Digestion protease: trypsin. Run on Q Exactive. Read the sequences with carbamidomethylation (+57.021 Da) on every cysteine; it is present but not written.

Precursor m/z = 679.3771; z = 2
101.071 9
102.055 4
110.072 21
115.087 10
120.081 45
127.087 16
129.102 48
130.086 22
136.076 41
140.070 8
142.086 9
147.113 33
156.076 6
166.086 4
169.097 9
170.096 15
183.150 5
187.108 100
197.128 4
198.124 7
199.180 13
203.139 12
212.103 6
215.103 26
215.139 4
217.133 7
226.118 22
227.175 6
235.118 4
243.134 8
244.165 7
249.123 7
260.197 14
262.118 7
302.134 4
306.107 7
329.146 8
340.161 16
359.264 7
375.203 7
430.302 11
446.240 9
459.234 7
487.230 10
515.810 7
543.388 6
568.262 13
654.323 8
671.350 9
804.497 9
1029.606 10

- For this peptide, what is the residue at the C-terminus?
  K = lysine.

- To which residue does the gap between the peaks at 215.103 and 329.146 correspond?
  The step is 114.043; asparagine (N) has residue mass 114.043 and matches it.

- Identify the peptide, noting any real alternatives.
  DVNPQNFLAVLK (99%)

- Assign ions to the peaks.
  y1+ = 147.113, y2+ = 260.197, y3+ = 359.264, y4+ = 430.302, y5+ = 543.388, y7+ = 804.497, y9+ = 1029.606, b2+ = 215.103, b3+ = 329.146, y1-H2O+ = 129.102, y1-NH3+ = 130.086, a2+ = 187.108, internal-PQ-CO = 198.124, internal-NP = 212.103, internal-PQ = 226.118, internal-NF = 262.118, internal-NPQ = 340.161, internal-NFL = 375.203, internal-NFLA = 446.240, internal-PQNF = 487.230, internal-PQNFLA = 671.350, imm. Q = 101.071, imm. F = 120.081

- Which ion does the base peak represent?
  Ion a2+ is the peak at m/z 187.108: the first 2 residues (DV), charge 1+, minus CO.

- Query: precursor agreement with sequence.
  Taking 679.3774 as the calculated m/z, the error equals -0.4 ppm.

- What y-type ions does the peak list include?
  y1, y2, y3, y4, y5, y7 and y9.

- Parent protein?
  Legumain (LGMN, F6QSX9), residues 118 to 129.